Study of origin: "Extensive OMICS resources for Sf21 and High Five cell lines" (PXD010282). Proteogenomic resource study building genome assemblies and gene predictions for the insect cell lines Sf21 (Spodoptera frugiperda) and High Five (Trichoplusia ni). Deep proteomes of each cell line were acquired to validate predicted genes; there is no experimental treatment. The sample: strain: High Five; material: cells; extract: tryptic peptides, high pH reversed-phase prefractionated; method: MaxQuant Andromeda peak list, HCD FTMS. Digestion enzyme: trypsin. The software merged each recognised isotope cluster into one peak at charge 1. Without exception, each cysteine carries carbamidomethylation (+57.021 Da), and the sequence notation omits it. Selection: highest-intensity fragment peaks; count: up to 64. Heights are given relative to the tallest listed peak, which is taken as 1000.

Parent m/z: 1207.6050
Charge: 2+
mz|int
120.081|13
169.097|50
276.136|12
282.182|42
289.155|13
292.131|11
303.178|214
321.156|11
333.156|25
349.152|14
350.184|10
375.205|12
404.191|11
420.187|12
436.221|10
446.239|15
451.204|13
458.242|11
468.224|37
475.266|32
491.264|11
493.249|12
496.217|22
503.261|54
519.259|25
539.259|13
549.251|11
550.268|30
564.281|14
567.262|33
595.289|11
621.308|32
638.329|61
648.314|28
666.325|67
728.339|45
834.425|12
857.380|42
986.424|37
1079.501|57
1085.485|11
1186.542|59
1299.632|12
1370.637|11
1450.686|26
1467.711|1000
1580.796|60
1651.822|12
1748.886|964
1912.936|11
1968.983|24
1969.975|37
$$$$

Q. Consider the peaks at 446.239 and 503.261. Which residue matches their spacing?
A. For a gap of 57.022, the match is glycine (G), with residue mass 57.021.

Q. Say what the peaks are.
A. {"303.178": "y_2", "728.339": "y_5", "857.380": "y_6", "986.424": "y_7", "1085.485": "y_8", "1186.542": "y_9", "1299.632": "y_10", "1370.637": "y_11", "1467.711": "y_12", "1580.796": "y_13", "1651.822": "y_14", "1748.886": "y_15", "1968.983": "y_17", "375.205": "b_4", "446.239": "b_5", "503.261": "b_6", "666.325": "b_7", "834.425": "b_9", "1450.686": "y_12-NH3", "648.314": "b_7-H2O", "475.266": "a_6", "638.329": "a_7", "169.097": "int(PA)", "276.136": "int(FGA)", "282.182": "int(PAI)", "292.131": "int(AGY)", "333.156": "int(FGAG)", "349.152": "int(GAGY)", "120.081": "Imm-F", "1969.975": "y_17 iso1"}

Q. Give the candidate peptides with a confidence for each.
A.
1. AVFGAGYPAIPALTVEEFYDQR 99%

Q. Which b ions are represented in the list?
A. b4, b5, b6, b7 and b9.

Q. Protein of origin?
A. Immunoglobulin-binding protein 1 (LOC113496598, A0A7E5VU46, Trichoplusia ni), residues 257 to 278.

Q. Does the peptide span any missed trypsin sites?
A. No site was missed.